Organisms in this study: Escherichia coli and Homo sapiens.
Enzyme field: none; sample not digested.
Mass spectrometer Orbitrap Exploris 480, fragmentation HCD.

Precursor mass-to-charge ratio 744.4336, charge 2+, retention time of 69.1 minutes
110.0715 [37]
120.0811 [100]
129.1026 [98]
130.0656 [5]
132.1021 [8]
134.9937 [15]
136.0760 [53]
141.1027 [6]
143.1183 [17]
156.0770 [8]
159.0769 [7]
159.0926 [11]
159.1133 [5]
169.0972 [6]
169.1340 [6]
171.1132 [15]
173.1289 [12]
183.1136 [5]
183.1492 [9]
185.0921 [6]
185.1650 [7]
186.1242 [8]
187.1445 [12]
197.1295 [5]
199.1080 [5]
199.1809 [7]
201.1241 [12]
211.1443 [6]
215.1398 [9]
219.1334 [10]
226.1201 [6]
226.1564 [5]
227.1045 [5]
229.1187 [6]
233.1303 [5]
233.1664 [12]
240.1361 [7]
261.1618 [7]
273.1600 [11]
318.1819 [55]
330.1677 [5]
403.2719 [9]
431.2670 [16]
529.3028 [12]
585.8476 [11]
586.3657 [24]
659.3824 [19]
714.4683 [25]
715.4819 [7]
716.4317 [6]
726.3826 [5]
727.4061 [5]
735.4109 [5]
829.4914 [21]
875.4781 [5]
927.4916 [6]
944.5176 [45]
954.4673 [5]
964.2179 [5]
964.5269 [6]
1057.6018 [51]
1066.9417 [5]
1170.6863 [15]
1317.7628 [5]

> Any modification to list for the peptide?
Negative.

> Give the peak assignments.
y5 at 586.3657, y6 at 714.4683, y7 at 829.4914, y8 at 944.5176, y9 at 1057.6018, y9++ at 529.3028, y10 at 1170.6863, y10++ at 585.8476, y11 at 1317.7628, b2 at 171.1132, b3 at 318.1819, b4 at 431.2670, b6 at 659.3824, y8-NH3 at 927.4916, a2 at 143.1183, a4 at 403.2719, internal KG at 186.1242, internal ID-CO at 201.1241, internal ID at 229.1187, internal LF-CO at 233.1664, internal LF at 261.1618, Imm-F at 120.0811

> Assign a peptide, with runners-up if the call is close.
GLFIIDDKGILRQ (confidence 0.99)

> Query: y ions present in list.
y5, y6, y7, y8, y9, y10 and y11.